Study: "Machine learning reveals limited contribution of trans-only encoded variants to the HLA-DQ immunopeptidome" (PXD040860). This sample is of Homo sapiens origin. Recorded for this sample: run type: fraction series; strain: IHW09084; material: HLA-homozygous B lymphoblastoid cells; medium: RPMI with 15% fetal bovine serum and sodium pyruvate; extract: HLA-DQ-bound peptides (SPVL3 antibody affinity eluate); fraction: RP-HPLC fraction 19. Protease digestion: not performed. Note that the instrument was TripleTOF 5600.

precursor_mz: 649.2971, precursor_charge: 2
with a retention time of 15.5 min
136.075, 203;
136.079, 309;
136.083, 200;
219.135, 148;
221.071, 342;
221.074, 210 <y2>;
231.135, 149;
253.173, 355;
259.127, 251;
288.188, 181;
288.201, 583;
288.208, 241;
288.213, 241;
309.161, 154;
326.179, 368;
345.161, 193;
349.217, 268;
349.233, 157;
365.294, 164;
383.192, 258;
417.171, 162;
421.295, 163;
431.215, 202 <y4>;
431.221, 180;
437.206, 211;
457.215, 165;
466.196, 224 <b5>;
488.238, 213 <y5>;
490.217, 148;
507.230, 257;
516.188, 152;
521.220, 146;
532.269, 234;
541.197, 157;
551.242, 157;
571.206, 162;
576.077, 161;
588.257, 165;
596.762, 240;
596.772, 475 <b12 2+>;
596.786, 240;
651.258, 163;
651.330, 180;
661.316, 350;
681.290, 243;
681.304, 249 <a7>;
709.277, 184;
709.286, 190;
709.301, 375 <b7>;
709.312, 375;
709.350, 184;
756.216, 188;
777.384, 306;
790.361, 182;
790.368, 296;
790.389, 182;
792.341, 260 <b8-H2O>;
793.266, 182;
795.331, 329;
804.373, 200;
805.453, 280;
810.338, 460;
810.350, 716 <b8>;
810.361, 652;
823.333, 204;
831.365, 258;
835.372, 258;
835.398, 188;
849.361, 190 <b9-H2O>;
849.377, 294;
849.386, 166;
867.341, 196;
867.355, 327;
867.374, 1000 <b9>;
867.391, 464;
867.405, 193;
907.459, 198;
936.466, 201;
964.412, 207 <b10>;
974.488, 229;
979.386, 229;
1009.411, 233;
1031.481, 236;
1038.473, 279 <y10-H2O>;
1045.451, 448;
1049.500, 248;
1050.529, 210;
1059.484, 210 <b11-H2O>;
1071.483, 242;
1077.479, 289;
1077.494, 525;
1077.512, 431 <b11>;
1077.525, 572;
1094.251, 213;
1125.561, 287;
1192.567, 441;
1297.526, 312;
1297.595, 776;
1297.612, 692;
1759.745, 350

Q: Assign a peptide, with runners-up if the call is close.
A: GPSSHGWTGPLDS (99%)